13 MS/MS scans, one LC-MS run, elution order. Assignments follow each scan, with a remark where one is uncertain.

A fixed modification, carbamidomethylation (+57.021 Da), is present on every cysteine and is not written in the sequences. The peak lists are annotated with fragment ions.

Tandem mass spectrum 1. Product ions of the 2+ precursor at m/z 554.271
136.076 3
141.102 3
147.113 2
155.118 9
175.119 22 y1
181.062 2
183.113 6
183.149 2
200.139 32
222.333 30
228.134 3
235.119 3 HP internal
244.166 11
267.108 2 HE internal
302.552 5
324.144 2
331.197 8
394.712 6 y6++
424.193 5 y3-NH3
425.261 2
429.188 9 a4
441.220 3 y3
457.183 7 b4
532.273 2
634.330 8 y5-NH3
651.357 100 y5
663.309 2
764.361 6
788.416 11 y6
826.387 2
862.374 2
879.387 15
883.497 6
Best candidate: DGFHPIHER
Assignment confidence: 0.80

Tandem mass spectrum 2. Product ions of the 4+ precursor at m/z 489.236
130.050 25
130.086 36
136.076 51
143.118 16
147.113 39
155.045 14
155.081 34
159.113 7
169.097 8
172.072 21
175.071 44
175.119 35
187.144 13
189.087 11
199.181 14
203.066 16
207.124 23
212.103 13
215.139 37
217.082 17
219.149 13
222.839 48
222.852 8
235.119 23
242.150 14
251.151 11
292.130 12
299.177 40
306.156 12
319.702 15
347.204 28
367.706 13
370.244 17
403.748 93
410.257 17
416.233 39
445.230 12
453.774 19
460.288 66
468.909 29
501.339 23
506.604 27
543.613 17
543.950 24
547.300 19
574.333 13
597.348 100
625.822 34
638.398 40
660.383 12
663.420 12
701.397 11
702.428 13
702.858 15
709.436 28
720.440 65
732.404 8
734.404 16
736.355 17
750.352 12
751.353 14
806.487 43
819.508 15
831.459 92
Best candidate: unassigned

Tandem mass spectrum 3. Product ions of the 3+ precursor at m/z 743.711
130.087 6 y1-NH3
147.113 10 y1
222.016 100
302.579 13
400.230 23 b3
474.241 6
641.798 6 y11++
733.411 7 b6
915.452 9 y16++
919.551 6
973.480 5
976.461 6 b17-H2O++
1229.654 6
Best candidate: KRDPHVTLHCHDSLEGSLK
Assignment confidence: 0.60

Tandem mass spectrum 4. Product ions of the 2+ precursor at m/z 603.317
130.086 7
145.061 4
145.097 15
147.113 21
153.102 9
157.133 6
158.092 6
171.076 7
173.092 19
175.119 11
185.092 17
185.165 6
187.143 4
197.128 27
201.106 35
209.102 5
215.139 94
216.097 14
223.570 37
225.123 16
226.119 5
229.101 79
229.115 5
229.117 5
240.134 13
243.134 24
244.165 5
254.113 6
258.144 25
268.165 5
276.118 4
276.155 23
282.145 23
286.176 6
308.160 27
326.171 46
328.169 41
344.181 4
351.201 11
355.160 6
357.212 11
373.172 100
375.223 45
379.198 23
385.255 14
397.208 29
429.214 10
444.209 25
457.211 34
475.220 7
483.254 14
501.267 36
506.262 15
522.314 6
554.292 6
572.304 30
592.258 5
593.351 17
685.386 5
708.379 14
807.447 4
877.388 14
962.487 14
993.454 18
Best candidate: no reliable match

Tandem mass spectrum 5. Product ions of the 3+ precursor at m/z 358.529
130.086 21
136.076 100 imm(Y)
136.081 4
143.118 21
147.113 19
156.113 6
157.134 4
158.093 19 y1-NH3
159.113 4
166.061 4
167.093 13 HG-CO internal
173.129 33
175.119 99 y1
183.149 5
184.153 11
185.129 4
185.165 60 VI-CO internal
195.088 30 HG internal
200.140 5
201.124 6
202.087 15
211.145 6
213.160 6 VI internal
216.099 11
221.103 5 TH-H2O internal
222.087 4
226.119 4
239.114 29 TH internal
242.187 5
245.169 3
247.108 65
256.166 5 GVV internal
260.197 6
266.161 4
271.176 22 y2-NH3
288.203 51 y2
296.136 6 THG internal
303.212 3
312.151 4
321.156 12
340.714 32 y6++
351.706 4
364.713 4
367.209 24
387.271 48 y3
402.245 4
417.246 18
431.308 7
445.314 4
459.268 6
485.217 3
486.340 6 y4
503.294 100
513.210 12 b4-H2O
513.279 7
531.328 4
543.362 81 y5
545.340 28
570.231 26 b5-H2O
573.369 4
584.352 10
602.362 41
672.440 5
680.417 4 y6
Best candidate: EYTHGVVIR
Assignment confidence: 0.99

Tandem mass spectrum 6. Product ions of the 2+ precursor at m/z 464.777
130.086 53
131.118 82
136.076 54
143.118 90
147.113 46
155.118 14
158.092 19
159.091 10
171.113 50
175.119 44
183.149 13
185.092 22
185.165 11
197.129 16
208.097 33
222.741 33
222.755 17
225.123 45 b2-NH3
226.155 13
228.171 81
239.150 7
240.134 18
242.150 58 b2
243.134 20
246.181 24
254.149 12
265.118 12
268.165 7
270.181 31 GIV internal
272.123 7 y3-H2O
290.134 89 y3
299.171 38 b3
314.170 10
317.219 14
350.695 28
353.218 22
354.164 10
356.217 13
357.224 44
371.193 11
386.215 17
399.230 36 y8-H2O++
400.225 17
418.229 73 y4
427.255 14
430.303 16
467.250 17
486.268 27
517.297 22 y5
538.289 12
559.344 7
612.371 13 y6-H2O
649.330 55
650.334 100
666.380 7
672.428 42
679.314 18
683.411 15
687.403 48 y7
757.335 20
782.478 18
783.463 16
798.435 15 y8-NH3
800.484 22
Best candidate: LQGIVKPSS
Assignment confidence: 0.85

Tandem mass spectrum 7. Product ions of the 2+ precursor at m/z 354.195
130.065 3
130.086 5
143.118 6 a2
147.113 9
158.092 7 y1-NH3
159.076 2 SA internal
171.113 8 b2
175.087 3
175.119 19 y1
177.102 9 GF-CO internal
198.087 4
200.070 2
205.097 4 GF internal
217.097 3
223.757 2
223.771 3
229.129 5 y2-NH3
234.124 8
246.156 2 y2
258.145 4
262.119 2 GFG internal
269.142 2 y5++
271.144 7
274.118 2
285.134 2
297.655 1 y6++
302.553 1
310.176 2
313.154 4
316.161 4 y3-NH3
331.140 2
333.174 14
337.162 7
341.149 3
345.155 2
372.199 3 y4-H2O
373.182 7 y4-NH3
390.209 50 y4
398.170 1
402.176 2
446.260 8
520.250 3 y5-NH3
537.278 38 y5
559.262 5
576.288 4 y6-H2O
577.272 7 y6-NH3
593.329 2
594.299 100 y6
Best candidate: LGFGSAR
Assignment confidence: 0.90

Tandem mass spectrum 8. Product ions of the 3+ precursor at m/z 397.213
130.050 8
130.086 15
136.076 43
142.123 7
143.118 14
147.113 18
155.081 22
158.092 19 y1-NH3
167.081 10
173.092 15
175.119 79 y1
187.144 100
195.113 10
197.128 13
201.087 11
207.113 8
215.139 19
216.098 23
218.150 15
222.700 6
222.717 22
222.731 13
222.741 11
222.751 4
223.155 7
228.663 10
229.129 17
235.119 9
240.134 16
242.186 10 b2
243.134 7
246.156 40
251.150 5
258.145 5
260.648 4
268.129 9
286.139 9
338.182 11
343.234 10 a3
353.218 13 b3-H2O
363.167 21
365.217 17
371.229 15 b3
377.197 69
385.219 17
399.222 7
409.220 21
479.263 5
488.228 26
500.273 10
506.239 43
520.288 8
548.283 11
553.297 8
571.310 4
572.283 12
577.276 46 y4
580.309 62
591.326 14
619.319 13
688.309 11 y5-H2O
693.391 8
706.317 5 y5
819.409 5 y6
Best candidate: KLELEEICR
Assignment confidence: 0.80
Likely also present: IRDYAYAYR/3 at m/z 397.54, with 338.182 is y2, 385.219 is b3, 409.220 is y3, 548.283 is b4, 572.283 is y4, 619.319 is b5

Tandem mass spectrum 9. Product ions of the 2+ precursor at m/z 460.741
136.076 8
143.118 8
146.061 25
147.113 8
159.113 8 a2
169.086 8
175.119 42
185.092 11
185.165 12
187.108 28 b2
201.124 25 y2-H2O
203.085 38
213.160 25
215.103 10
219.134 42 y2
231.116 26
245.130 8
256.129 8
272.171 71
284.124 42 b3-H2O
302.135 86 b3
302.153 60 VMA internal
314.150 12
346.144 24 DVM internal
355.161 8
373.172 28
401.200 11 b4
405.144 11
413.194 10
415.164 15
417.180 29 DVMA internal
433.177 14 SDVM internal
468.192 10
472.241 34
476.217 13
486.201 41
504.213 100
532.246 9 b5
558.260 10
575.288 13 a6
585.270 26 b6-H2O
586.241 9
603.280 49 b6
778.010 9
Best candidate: VSDVMAVLS
Assignment confidence: 0.90

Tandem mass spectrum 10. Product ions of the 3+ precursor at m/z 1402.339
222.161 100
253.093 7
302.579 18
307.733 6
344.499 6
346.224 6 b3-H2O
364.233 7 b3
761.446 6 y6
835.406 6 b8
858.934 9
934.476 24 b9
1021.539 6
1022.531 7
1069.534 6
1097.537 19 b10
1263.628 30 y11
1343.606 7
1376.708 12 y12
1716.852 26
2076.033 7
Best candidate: IIHDNGGQVYM(+15.99)DGANM(+15.99)NAQVGLTSPGRIGADVCHLNLHK
Assignment confidence: 0.50
Not ruled out: IIHDNGGQVYMDGANM(+15.99)NAQVGLTSP(+15.99)GRIGADVCHLNLHK (confidence 0.10)

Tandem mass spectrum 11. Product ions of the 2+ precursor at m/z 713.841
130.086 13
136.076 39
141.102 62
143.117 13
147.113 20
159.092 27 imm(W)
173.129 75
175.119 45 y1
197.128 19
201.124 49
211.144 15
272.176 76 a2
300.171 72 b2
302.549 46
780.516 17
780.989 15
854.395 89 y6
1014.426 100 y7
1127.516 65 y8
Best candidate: IWICPFCFQR
Assignment confidence: 0.90

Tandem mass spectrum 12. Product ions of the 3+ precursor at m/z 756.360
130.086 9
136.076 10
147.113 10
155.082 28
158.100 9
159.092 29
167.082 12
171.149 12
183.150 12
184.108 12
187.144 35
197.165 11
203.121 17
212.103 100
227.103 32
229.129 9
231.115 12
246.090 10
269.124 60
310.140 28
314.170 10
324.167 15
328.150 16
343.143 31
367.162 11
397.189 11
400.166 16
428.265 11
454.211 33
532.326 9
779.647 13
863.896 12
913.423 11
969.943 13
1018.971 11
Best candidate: no confident match

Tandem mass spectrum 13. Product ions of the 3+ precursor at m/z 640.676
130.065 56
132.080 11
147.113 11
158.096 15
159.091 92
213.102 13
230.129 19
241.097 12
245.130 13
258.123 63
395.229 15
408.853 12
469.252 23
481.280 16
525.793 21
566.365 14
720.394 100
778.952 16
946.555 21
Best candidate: unknown

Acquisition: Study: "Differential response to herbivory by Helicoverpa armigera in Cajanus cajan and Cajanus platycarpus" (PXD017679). The sample is from Cajanus cajan. Sample details: material: leaf. The peptides result from digestion with trypsin. For these measurements the instrument was Q Exactive HF.